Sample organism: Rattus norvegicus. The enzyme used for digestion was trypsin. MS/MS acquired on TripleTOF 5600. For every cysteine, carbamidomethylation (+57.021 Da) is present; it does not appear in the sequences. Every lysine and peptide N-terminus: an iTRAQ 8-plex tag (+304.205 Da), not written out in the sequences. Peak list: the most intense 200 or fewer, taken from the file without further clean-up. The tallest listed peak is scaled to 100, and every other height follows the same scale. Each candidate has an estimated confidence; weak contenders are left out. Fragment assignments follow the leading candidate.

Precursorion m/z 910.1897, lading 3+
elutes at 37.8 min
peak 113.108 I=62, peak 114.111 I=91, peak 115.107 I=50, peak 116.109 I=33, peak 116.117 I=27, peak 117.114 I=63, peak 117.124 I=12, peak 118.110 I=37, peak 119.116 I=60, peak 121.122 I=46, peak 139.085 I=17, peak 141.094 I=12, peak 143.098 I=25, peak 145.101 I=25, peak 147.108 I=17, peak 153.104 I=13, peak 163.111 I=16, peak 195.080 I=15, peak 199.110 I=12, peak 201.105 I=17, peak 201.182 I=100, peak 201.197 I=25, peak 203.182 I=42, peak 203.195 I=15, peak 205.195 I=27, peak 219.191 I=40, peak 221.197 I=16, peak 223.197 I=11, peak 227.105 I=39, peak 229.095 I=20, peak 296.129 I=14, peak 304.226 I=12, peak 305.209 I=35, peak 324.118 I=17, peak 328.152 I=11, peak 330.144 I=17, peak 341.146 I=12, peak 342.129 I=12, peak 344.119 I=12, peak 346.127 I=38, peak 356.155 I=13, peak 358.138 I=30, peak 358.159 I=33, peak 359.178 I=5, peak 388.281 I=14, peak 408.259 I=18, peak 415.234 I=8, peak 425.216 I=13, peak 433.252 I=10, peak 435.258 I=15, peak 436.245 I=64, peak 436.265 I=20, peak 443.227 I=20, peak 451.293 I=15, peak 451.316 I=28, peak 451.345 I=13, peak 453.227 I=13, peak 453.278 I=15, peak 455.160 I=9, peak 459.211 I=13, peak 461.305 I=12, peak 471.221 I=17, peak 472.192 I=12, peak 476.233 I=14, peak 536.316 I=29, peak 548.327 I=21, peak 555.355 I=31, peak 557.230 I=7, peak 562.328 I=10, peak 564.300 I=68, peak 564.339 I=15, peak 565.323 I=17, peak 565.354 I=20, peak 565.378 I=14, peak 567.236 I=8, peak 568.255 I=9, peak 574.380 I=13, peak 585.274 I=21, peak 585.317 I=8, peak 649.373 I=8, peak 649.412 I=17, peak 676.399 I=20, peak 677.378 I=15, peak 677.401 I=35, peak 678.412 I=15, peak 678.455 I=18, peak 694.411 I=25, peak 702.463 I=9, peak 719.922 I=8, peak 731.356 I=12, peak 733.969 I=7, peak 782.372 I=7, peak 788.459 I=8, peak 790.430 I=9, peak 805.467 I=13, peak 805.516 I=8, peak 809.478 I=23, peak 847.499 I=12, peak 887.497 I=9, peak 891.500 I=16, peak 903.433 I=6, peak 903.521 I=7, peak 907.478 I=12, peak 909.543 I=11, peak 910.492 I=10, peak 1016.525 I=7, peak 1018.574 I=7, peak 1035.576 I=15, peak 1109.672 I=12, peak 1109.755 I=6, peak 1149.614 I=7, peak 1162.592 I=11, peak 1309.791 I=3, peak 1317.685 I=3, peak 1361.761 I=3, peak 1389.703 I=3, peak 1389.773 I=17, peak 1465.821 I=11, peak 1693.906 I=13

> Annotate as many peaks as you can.
mz,ion
451.316,y1
565.354,y2
678.455,y3
809.478,y4
1035.576,y6
1149.614,y7
436.245,b1
564.300,b2
677.401,b3
1109.672,b4
555.355,b4^2
847.499,b9^2
548.327,y2-NH3
1018.574,y6-NH3
887.497,b10-NH3^2
408.259,a1
536.316,a2
649.412,a3
305.209,intact tag
113.108,tag reporter
114.111,tag reporter
115.107,tag reporter
116.109,tag reporter
116.117,tag reporter
117.114,tag reporter
118.110,tag reporter
119.116,tag reporter
121.122,tag reporter

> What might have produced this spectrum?
MQLKPMEINPEMLNK
Assignment confidence: firm